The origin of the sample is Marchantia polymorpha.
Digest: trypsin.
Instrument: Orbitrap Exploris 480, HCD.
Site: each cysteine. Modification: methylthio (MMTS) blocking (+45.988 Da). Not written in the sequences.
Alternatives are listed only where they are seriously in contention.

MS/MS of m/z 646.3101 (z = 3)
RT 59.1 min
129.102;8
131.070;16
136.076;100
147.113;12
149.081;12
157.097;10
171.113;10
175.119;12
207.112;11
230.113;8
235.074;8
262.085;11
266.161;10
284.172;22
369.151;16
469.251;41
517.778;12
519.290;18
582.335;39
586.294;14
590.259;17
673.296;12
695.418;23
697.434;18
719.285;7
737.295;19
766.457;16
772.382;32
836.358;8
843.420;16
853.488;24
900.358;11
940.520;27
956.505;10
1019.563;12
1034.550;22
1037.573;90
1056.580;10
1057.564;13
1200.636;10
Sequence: LGM[+15.9949]GTNM[+15.9949]YPSSALLGQHK (confidence 0.99)
Modifications: oxidation on M3 and oxidation on M7
Formula: C82H133N23O27S2
Mass error: -5.1 ppm
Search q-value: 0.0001
Precursor neutral mass: 1935.908 Da
What each peak is:
147.113,y(1)
284.172,y(2)
469.251,y(4)
582.335,y(5)
695.418,y(6)
766.457,y(7)
853.488,y(8)
940.520,y(9)
1037.573,y(10)
519.290,y(10)(2+)
1200.636,y(11)
171.113,b(2)
590.259,b(6)
737.295,b(7)
900.358,b(8)
129.102,y(1)-H2O
266.161,y(2)-H2O
1019.563,y(10)-H2O
673.296,b(7)-CH4SO
719.285,b(7)-H2O
836.358,b(8)-CH4SO
262.085,int NM[+15.9949]
136.076,imm. Y